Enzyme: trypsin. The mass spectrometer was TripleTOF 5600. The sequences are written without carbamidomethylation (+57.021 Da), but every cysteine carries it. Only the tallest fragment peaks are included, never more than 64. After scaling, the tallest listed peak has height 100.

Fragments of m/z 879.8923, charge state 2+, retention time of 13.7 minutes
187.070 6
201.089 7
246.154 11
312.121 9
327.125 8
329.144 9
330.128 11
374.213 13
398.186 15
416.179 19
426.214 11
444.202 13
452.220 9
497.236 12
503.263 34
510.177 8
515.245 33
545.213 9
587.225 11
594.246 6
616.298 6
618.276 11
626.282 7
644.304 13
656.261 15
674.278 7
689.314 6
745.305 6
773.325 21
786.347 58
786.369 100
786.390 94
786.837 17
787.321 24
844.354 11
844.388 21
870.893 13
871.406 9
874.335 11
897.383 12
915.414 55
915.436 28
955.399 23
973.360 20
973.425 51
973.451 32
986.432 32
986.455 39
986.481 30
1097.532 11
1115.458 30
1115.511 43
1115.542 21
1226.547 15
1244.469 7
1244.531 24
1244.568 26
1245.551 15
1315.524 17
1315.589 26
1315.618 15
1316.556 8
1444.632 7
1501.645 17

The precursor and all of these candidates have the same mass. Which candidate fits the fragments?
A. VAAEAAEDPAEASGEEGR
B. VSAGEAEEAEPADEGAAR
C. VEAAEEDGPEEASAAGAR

Best fit: B
Tally of matched b and y ions: 0 for A, 19 for B and 2 for C.

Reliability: confident, 99%
Labelled peaks:
- internal GE, 187.070
- y2, 246.154
- internal EAE-H2O, 312.121
- internal AGEA, 329.144
- internal EAE, 330.128
- y4, 374.213
- b5, 444.202
- b6-H2O, 497.236
- y5, 503.263
- b6, 515.245
- y6, 618.276
- b7-H2O, 626.282
- y7, 689.314
- b8, 773.325
- y8, 786.369
- y16(2+), 786.837
- b9, 844.354
- precursor-H2O(2+), 870.893
- y9, 915.414
- b10-H2O, 955.399
- b10, 973.425
- y10, 986.455
- y11, 1115.511
- y12-H2O, 1226.547
- y12, 1244.531
- y13, 1315.589
- y14, 1444.632
- y15, 1501.645